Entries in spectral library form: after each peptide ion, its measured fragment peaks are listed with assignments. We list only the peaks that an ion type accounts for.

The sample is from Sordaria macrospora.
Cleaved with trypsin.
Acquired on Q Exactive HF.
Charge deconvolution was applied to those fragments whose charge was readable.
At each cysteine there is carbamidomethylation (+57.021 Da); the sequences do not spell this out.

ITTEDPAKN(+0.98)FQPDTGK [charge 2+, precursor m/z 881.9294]
129.103	23	y_1-H2O
147.113	9	y_1
169.097	8	internal-PA
187.145	13	a_2
197.129	9	b_2-H2O
204.135	18	y_2
213.087	8	internal-DP
215.139	16	b_2
297.192	24	internal-PAK
298.175	15	b_3-H2O
314.135	12	internal-PDT
346.125	26	internal-TED
412.220	12	internal-DPAK
447.173	14	internal-TTED
499.254	15	y_5-H2O
517.262	91	y_5
560.259	18	b_5
628.296	13	y_6-NH3
687.347	21	internal-PAKN(+0.98)FQ
792.390	42	y_7
825.395	11	y_15++
907.416	47	y_8
971.469	19	b_9
1035.513	11	y_9
1185.592	9	y_11-H2O
1203.603	100	y_11
1246.595	19	b_11
1318.629	23	y_12
1447.676	9	y_13
1458.681	10	b_13
1548.721	22	y_14
Confidence: secure